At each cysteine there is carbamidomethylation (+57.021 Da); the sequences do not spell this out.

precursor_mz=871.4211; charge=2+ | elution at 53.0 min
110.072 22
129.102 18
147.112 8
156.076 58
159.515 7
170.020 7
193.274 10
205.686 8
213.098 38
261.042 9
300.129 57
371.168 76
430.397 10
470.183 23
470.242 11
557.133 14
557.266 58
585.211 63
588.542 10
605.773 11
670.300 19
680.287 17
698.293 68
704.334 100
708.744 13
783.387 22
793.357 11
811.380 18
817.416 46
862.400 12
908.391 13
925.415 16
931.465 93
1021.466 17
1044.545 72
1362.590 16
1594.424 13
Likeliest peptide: (-17.03)-QDKDDIINIFSVASGH
Confidence in the match: confident, 99%
Formula: C76H116N20O27 | Precursor mass error: -2.4 ppm | Intensity explained: 83% | Cleavages seen: 11 of 15 | Source protein: UDP-glucose:glycoprotein glucosyltransferase 1 (UGGT1, Q9NYU2) | Location: 1250-1265 | Species: Homo sapiens | Stretches of unproven order: Q1-D4, S11-V12
What each peak is: 156.076 is y1 | 213.098 is y2 | 300.129 is y3 | 371.168 is y4 | 557.266 is y6 | 704.334 is y7 | 817.416 is y8 | 931.465 is y9 | 1044.545 is y10 | 470.183 is b4 | 585.211 is b5 | 698.293 is b6 | 811.380 is b7 | 925.415 is b8 | 680.287 is b6-18 | 908.391 is b8-17 | 1021.466 is b9-17 | 670.300 is a6 | 783.387 is a7 | 110.072 is immonium H

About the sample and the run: Species: Homo sapiens. Fragmented by HCD.